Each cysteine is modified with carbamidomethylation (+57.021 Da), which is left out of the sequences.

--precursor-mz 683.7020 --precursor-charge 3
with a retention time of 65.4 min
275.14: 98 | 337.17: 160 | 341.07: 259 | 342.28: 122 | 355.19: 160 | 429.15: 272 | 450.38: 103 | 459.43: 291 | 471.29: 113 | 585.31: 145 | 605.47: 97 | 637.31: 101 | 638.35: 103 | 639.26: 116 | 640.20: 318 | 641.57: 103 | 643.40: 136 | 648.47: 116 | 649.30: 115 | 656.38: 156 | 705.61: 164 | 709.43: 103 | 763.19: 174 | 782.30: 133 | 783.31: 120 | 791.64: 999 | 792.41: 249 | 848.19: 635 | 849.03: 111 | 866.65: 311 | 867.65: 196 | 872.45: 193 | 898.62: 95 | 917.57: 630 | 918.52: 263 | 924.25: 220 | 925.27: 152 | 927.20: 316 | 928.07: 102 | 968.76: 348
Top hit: (+26)-LGGTLGDSYLEPGFLLDKK
Match confidence: 35%
Fragment matches: {"275.14": "y2", "337.17": "b4-H2O", "355.19": "b4", "459.43": "y8 2+", "640.20": "b7", "705.61": "y12 2+", "763.19": "y13 2+ or y6", "791.64": "y14 2+", "848.19": "y15 2+", "898.62": "y16 2+", "917.57": "y8", "918.52": "y8 13C", "927.20": "y17 2+"}

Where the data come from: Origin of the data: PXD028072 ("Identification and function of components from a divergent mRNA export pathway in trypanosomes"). Sample from Trypanosoma cruzi Dm28c. Digestion of the proteins employed trypsin. The measurements were made on LTQ Orbitrap XL ETD. Expect fragment mass errors of up to 0.5 m/z.